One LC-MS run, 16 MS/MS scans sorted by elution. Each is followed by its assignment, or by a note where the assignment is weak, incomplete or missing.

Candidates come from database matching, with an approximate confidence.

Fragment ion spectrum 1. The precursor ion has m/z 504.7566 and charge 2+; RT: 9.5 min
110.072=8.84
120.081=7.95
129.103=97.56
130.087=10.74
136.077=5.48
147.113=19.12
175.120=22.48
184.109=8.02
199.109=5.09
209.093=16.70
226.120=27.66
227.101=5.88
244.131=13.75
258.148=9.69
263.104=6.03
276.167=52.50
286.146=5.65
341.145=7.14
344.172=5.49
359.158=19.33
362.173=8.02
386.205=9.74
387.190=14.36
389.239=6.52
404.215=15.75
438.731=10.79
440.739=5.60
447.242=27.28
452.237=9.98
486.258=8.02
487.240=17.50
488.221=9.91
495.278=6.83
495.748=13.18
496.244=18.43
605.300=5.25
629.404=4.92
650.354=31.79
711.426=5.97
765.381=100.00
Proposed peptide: DKDFVQEK (99%)
Modified residues: none
Chemical formula: C44H69N11O16
Precursor error: +6.2 ppm
Assignments: 147.113 (y1) | 404.215 (y3) | 650.354 (y5) | 765.381 (y6) | 447.242 (y7^2) | 244.131 (b2) | 359.158 (b3) | 605.300 (b5) | 129.103 (y1-H2O) | 130.087 (y1-NH3) | 258.148 (y2-H2O) | 386.205 (y3-H2O) | 387.190 (y3-NH3) | 486.258 (y4-NH3) | 438.731 (y7-NH3^2) | 226.120 (b2-H2O) | 227.101 (b2-NH3) | 341.145 (b3-H2O) | 495.748 (prec-H2O^2) | 496.244 (prec-NH3^2) | 263.104 (int. DF) | 362.173 (int. DFV) | 120.081 (F immonium)

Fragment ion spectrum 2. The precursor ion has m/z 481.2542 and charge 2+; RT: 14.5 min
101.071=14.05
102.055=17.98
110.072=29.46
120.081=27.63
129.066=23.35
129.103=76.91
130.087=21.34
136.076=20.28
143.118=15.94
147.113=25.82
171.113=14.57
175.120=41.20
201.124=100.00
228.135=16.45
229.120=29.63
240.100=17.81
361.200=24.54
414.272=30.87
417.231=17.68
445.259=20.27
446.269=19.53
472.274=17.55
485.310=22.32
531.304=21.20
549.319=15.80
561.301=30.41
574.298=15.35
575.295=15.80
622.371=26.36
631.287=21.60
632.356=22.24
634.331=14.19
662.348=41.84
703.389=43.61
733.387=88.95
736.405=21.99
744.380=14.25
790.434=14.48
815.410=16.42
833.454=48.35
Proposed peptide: DIATGESIR (98%)
Modified residues: none
Chemical formula: C39H68N12O16
Precursor error: +6.5 ppm
Assignments: 175.120 (y1) | 561.301 (y5) | 662.348 (y6) | 733.387 (y7) | 229.120 (b2) | 201.124 (a2) | 102.055 (E immonium)
Likely co-fragmented peptide: AGVLHAPLGK/2 at m/z 481.80, with 129.066 (b2) | 147.113 (y1) | 228.135 (b3) | 414.272 (y4) | 485.310 (y5) | 549.319 (b6) | 622.371 (y6)

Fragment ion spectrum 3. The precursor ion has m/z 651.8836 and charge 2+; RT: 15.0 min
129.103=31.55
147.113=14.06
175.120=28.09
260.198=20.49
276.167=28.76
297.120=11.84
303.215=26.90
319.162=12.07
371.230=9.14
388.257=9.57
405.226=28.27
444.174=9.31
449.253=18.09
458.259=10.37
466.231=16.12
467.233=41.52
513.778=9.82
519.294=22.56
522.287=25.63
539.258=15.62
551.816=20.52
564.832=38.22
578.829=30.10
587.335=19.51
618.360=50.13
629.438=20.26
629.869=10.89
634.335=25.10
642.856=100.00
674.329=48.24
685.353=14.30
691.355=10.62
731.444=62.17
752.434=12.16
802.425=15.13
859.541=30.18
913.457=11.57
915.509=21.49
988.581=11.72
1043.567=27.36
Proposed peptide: RFTPGDKLQIK (99%)
Modified residues: none
Chemical formula: C59H99N17O16
Precursor error: +5.4 ppm
Assignments: 147.113 (y1) | 260.198 (y2) | 388.257 (y3) | 629.438 (y5) | 405.226 (b3) | 674.329 (b6) | 802.425 (b7) | 915.509 (b8) | 458.259 (b8^2) | 1043.567 (b9) | 522.287 (b9^2) | 578.829 (b10^2) | 129.103 (y1-H2O) | 371.230 (y3-NH3) | 564.832 (y10-H2O^2) | 449.253 (b8-H2O^2) | 513.778 (b9-NH3^2)

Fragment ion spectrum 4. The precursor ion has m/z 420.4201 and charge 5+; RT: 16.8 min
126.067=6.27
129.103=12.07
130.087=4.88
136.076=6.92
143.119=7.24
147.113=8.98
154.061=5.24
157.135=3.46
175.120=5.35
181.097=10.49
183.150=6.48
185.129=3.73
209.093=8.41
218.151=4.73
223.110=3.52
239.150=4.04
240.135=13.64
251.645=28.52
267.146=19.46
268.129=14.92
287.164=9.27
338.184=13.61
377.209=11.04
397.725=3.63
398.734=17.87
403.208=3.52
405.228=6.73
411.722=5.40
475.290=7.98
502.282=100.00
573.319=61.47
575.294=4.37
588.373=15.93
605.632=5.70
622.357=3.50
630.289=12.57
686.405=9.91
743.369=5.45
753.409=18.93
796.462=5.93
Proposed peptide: IAVLHDKGDYGKGYAEYAK (60%)
Assignments: 147.113 (y1) | 218.151 (y2) | 605.632 (y16^3) | 185.129 (b2) | 129.103 (y1-H2O) | 130.087 (y1-NH3) | 157.135 (a2) | 136.076 (Y immonium)

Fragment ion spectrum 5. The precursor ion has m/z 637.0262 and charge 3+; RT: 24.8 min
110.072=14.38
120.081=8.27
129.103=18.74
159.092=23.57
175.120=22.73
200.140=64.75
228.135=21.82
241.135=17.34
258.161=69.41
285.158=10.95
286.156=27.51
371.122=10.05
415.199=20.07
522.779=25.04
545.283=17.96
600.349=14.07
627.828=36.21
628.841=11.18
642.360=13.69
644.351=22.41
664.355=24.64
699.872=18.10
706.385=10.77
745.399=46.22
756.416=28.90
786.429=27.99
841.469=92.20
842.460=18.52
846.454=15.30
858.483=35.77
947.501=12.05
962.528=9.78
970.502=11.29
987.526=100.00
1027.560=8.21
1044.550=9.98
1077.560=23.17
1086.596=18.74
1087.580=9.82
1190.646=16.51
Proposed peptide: NIGIIAHIDAGKTTLSER (99%)
Modified residues: none
Chemical formula: C82H141N25O27
Precursor error: +7.3 ppm
Assignments: 175.120 (y1) | 962.528 (y9) | 1077.560 (y10) | 1190.646 (y11) | 664.355 (y12^2) | 699.872 (y13^2) | 756.416 (y14^2) | 841.469 (y16^2) | 228.135 (b2) | 285.158 (b3) | 200.140 (a2) | 110.072 (H immonium)
Likely co-fragmented peptide: MVPTGFPNVNAK/2 at m/z 637.84, with 642.360 (y6) | 846.454 (y8) | 947.501 (y9) | 1044.550 (y10)

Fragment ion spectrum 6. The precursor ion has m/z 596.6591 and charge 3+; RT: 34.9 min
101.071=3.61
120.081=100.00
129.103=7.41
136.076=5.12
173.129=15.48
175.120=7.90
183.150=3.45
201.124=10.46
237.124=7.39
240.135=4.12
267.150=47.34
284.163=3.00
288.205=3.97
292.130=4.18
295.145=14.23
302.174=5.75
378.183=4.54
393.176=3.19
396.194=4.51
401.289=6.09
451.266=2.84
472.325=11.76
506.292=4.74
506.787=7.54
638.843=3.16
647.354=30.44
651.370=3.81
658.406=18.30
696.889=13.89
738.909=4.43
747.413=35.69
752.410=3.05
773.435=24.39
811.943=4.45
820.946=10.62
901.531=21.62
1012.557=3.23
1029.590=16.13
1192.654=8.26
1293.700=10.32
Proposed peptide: FFTVTYQKDWAIIR (99%)
Modified residues: none
Chemical formula: C87H126N20O21
Precursor error: +8.3 ppm
Assignments: 175.120 (y1) | 288.205 (y2) | 401.289 (y3) | 472.325 (y4) | 658.406 (y5) | 773.435 (y6) | 901.531 (y7) | 451.266 (y7^2) | 1029.590 (y8) | 1192.654 (y9) | 1293.700 (y10) | 647.354 (y10^2) | 696.889 (y11^2) | 747.413 (y12^2) | 820.946 (y13^2) | 295.145 (b2) | 396.194 (b3) | 1012.557 (y8-NH3) | 506.292 (y8-H2O^2) | 506.787 (y8-NH3^2) | 638.843 (y10-NH3^2) | 811.943 (y13-H2O^2) | 378.183 (b3-H2O) | 267.150 (a2) | 173.129 (int. TV-CO) | 201.124 (int. TV) | 284.163 (int. TVT-H2O) | 292.130 (int. YQ) | 302.174 (int. TVT) | 393.176 (int. TYQ) | 101.071 (Q immonium) | 120.081 (F immonium) | 136.076 (Y immonium)

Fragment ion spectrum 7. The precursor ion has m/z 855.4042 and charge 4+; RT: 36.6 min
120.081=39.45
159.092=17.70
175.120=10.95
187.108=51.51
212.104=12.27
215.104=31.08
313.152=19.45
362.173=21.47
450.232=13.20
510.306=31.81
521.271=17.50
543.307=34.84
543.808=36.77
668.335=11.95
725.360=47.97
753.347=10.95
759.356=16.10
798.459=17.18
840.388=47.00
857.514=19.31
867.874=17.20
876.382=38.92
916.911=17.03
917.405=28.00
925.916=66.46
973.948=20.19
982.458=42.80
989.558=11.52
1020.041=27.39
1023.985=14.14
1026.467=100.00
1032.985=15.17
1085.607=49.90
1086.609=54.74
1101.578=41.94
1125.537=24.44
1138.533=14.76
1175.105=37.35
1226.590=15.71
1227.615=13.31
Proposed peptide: QSNKDDEFTERGDASAVLTQTVWDGFATSSR (90%)
Modified residues: none
Chemical formula: C144H220N42O55
Precursor error: +4.9 ppm
Assignments: 175.120 (y1) | 450.232 (y4) | 521.271 (y5) | 668.335 (y6) | 725.360 (y7) | 840.388 (y8) | 1026.467 (y9) | 1125.537 (y10) | 1226.590 (y11) | 876.382 (b16^2) | 925.916 (b17^2) | 982.458 (b18^2) | 1032.985 (b19^2) | 867.874 (b16-NH3^2) | 916.911 (b17-H2O^2) | 917.405 (b17-NH3^2) | 973.948 (b18-NH3^2) | 1023.985 (b19-H2O^2) | 1138.533 (b21-H2O^2) | 120.081 (F immonium) | 159.092 (W immonium)

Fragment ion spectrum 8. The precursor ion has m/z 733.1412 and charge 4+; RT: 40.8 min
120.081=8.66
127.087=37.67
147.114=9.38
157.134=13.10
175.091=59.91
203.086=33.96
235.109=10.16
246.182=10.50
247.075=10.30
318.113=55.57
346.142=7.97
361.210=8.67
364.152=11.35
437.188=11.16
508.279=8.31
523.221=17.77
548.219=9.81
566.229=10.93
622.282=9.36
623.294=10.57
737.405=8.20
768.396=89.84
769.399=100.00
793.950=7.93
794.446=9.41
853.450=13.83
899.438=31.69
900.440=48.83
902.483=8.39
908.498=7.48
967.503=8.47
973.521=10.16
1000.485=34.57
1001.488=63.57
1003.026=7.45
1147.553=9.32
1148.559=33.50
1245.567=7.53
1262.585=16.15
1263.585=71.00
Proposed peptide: AITSPAGTADVMEVLTNVELKEDEIKR (60%)
Assignments: 737.405 (y12^2) | 793.950 (y13^2) | 973.521 (y16^2) | 157.134 (a2) | 794.446 (y13^2+i)
Likely co-fragmented peptide: AMDFTMPYFDVK/2 at m/z 732.84, with 147.114 (y1) | 203.086 (b2) | 246.182 (y2) | 318.113 (b3) | 361.210 (y3) | 508.279 (y4) | 566.229 (b5) | 768.396 (y6) | 899.438 (y7) | 1000.485 (y8) | 1147.553 (y9)

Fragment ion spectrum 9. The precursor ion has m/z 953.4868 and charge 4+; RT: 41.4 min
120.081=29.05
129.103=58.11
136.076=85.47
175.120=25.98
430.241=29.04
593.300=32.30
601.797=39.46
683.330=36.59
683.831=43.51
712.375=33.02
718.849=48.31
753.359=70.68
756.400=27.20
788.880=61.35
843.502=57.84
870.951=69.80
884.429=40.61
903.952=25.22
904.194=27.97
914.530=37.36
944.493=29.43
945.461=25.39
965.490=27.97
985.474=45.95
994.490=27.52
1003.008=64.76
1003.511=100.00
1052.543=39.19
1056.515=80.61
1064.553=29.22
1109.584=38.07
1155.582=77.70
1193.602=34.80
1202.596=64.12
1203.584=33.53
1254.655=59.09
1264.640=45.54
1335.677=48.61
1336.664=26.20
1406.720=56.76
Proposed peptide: ETVLADRTNMAYASALVTYGTATGVVVATGDHTEIGR (90%)
Modified residues: none
Chemical formula: C163H264N46O57S
Precursor error: +7.5 ppm
Assignments: 175.120 (y1) | 712.375 (y6) | 884.429 (y8) | 985.474 (y9) | 1056.515 (y10) | 1155.582 (y11) | 1254.655 (y12) | 756.400 (y15^2) | 870.951 (y18^2) | 1003.008 (y20^2) | 1052.543 (y21^2) | 1202.596 (b11) | 601.797 (b11^2) | 683.330 (b12^2) | 718.849 (b13^2) | 903.952 (b17^2) | 994.490 (y20-NH3^2) | 753.359 (b14-H2O^2) | 788.880 (b15-H2O^2) | 136.076 (Y immonium) | 683.831 (b12^2+i) | 1003.511 (y20^2+i)

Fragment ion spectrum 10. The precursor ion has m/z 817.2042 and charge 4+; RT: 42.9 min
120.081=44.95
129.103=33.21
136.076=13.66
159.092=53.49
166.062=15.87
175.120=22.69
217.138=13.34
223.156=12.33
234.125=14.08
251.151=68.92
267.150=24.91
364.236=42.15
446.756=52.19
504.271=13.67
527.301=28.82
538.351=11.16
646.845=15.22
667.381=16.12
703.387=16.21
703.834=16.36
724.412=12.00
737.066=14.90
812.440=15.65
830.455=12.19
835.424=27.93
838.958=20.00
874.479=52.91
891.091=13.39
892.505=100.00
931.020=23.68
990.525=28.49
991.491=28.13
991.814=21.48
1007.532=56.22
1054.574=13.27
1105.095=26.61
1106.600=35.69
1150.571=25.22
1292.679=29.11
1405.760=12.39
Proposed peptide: LHLYPKEPVQQLTEAILWVDPQEHLIR (99%)
Modified residues: none
Chemical formula: C152H237N39O41
Precursor error: +6.7 ppm
Assignments: 175.120 (y1) | 538.351 (y4) | 892.505 (y7) | 446.756 (y7^2) | 1007.532 (y8) | 504.271 (y8^2) | 1106.600 (y9) | 1292.679 (y10) | 646.845 (y10^2) | 1405.760 (y11) | 703.387 (y11^2) | 251.151 (b2) | 364.236 (b3) | 527.301 (b4) | 838.958 (b14^2) | 874.479 (b15^2) | 931.020 (b16^2) | 223.156 (a2) | 667.381 (int. PVQQLT) | 136.076 (Y immonium) | 159.092 (W immonium)

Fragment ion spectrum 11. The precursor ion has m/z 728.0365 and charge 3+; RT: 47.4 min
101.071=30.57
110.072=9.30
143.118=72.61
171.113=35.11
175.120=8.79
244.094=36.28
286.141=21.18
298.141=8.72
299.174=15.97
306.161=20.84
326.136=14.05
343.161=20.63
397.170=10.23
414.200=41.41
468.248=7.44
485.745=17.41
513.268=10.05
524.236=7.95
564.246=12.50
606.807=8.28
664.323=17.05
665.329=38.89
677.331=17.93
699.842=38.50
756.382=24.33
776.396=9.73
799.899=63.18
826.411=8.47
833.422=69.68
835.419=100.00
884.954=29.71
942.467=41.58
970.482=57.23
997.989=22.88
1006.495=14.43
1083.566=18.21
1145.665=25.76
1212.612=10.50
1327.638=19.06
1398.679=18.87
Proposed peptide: AVQDVASLADELHGVIEEMR (99%)
Modified residues: none
Chemical formula: C92H152N26O33S
Precursor error: +6.5 ppm
Assignments: 175.120 (y1) | 306.161 (y2) | 564.246 (y4) | 677.331 (y5) | 776.396 (y6) | 833.422 (y7) | 485.745 (y8^2) | 1083.566 (y9) | 606.807 (y10^2) | 1327.638 (y11) | 664.323 (y11^2) | 1398.679 (y12) | 699.842 (y12^2) | 756.382 (y13^2) | 799.899 (y14^2) | 835.419 (y15^2) | 884.954 (y16^2) | 942.467 (y17^2) | 1006.495 (y18^2) | 171.113 (b2) | 299.174 (b3) | 414.200 (b4) | 513.268 (b5) | 970.482 (b10) | 1212.612 (b12) | 826.411 (y15-H2O^2) | 997.989 (y18-NH3^2) | 397.170 (b4-NH3) | 143.118 (a2) | 244.094 (int. QD) | 286.141 (int. DVA) | 343.161 (int. VQD) | 101.071 (Q immonium) | 110.072 (H immonium)

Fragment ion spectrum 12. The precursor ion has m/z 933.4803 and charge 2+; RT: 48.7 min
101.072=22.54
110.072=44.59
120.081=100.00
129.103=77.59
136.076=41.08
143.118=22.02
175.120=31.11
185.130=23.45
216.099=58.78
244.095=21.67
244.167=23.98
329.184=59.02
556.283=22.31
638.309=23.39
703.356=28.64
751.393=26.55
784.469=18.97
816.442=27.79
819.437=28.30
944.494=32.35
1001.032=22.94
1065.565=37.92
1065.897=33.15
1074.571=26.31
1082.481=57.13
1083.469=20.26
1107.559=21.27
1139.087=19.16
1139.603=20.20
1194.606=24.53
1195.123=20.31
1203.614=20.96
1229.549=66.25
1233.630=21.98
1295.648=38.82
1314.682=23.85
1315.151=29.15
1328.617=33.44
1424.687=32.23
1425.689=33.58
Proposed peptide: TNLLESTEQVLNWYR (99%)
Modified residues: none
Chemical formula: C83H128N22O27
Precursor error: +7.6 ppm
Assignments: 175.120 (y1) | 638.309 (y4) | 751.393 (y5) | 1107.559 (y8) | 1295.648 (y10) | 1424.687 (y11) | 216.099 (b2) | 329.184 (b3) | 101.072 (Q immonium) | 136.076 (Y immonium) | 1425.689 (y11+i)
Likely co-fragmented peptide: GIAGLHTSDDDFVQEFLTTTNHQYLLLFTNHGK/4 at m/z 933.97, with 556.283 (y5) | 703.356 (y6) | 816.442 (y7) | 1082.481 (b11) | 1229.549 (b12) | 1328.617 (b13)

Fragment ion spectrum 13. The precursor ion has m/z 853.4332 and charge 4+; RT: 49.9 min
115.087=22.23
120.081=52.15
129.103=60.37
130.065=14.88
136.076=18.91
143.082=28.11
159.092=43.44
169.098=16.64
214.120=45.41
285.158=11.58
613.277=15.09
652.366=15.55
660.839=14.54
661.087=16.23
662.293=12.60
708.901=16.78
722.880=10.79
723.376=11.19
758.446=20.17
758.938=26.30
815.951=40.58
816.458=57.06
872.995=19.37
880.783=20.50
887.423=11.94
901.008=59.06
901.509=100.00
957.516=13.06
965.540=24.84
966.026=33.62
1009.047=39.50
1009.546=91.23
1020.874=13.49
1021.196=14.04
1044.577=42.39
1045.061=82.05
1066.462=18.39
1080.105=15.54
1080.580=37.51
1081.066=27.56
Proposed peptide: FGM[Oxidation]GDDRVATWAASEGIDVLGRLPFSLEAASR (90%)
Modified residues: oxidation on M3
Chemical formula: C149H232N42O48S
Precursor error: +9.1 ppm
Assignments: 652.366 (y12^2) | 708.901 (y13^2) | 758.446 (y14^2) | 815.951 (y15^2) | 901.008 (y17^2) | 965.540 (y18^2) | 1009.047 (y19^2) | 1044.577 (y20^2) | 1080.105 (y21^2) | 1066.462 (b10) | 662.293 (b12^2) | 120.081 (F immonium) | 159.092 (W immonium) | 816.458 (y15^2+i) | 901.509 (y17^2+i) | 1009.546 (y19^2+i)

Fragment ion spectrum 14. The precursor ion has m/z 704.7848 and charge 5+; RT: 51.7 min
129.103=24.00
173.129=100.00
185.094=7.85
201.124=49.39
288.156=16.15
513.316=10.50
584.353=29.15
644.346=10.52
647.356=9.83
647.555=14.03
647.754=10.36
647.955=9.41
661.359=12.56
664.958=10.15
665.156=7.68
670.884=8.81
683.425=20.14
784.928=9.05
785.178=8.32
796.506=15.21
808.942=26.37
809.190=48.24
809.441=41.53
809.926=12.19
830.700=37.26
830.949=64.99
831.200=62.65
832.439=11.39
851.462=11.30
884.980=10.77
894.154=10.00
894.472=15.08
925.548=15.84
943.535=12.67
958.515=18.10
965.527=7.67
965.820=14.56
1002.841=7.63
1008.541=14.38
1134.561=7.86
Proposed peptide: SLSPLQTIHEGLEAKFGELESAEKELVAQLPR (90%)
Modified residues: none
Chemical formula: C156H255N41O51
Precursor error: +7.3 ppm
Assignments: 513.316 (y4) | 584.353 (y5) | 683.425 (y6) | 796.506 (y7) | 925.548 (y8) | 670.884 (y12^2) | 884.980 (y16^2) | 958.515 (y17^2) | 647.356 (y29^5) | 201.124 (b2) | 288.156 (b3) | 173.129 (a2) | 647.555 (y29^5+i) | 647.754 (y29^5+2i) | 647.955 (y29^5+3i)

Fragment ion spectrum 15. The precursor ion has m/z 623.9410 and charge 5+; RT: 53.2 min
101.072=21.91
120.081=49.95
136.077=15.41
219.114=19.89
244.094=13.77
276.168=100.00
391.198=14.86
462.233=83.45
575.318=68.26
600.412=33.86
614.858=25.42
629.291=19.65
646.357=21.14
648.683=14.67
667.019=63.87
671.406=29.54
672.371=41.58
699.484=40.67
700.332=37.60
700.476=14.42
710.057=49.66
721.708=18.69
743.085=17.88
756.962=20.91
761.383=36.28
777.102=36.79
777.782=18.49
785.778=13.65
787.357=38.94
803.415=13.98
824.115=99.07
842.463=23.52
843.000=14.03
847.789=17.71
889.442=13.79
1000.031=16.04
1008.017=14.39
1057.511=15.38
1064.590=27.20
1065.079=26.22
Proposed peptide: IDREDASPVGGVHLDRLLALVQDALADTR (90%)
Modified residues: none
Chemical formula: C133H223N41O45
Precursor error: +8.5 ppm
Assignments: 276.168 (y2) | 391.198 (y3) | 462.233 (y4) | 575.318 (y5) | 646.357 (y6) | 761.383 (y7) | 889.442 (y8) | 777.102 (y22^3) | 629.291 (b5) | 700.332 (b6) | 787.357 (b7) | 648.683 (b18^3) | 672.371 (b19^3) | 1064.590 (b20^2) | 710.057 (b20^3) | 743.085 (b21^3) | 785.778 (b22^3) | 824.115 (b23^3) | 847.789 (b24^3) | 244.094 (int. QD) | 101.072 (Q immonium)

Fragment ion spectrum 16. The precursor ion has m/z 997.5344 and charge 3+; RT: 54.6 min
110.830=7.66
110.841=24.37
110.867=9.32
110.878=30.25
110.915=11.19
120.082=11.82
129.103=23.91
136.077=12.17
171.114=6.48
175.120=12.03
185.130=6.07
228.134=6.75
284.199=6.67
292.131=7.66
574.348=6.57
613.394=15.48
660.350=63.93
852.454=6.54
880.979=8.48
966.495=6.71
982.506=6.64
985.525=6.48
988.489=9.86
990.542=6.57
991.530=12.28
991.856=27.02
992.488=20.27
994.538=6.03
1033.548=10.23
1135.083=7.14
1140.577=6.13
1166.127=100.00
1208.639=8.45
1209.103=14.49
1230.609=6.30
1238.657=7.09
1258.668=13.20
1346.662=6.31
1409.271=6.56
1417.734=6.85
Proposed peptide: RQFLDPVEMAMFNADVIRVLAGTGALR (60%)
Assignments: 175.120 (y1) | 613.394 (y12^2) | 1166.127 (y22^2) | 1417.734 (y26^2) | 660.350 (b5) | 985.525 (b8) | 994.538 (y19-H2O^2) | 991.530 (prec-H2O^3) | 991.856 (prec-NH3^3) | 185.130 (int. LA) | 284.199 (int. VLA) | 120.082 (F immonium)

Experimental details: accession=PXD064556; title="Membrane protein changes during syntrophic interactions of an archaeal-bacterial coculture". The study's record names Nitratidesulfovibrio vulgaris str. Hildenborough and Methanococcus maripaludis S2. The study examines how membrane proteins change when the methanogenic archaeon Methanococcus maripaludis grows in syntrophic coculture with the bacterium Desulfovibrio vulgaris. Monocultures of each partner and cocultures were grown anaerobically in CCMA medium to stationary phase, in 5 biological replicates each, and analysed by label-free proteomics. Recorded for this sample: material: whole cells; medium: CCMA medium, anaerobic, 37 °C; time: stationary phase. Protease used: trypsin. MS instrument: Orbitrap Exploris 480 | fragmentation: HCD.